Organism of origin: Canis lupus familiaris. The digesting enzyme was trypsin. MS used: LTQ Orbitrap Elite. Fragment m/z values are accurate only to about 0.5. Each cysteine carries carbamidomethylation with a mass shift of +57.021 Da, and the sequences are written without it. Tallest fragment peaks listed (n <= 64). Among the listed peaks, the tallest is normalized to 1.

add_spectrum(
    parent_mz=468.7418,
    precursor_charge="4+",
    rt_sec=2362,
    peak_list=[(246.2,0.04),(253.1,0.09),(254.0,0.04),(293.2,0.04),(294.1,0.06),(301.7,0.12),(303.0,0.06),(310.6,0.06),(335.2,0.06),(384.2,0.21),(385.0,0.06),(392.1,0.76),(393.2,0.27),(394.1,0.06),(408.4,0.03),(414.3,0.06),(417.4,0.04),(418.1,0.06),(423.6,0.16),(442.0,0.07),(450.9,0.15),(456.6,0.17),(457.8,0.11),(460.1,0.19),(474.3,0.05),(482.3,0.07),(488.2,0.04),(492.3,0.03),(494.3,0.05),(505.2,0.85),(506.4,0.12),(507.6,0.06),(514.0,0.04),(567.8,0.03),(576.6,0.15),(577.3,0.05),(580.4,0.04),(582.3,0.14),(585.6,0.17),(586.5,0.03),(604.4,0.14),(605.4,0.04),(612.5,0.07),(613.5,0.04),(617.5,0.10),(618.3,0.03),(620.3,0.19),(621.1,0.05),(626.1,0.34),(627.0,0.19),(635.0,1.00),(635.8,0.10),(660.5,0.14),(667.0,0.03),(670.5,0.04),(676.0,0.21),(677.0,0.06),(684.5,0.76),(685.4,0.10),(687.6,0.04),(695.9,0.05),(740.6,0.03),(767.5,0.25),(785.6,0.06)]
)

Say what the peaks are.
y2 335.2, y3 392.1, y4 505.2, y4²⁺ 253.1, y5 604.4, y11²⁺ 660.5, y12²⁺ 695.9, y15³⁺ 582.3, b4 482.3, b10²⁺ 585.6, b11²⁺ 635.0, b12²⁺ 684.5, y3 M+1 393.2, y4 M+1 506.4, y5 M+1 605.4

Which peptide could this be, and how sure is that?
{"KSEHATERETVVLGCR": "firm"}

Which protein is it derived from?
Basigin (BSG, A0A8P0PQH6), residues 112 to 127; number of other genes with the same peptide: 2.

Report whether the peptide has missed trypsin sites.
2, after K1 and R8.

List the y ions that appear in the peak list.
y2, y3, y4, y5, y11, y12 and y15.

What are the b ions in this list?
b4, b10, b11 and b12.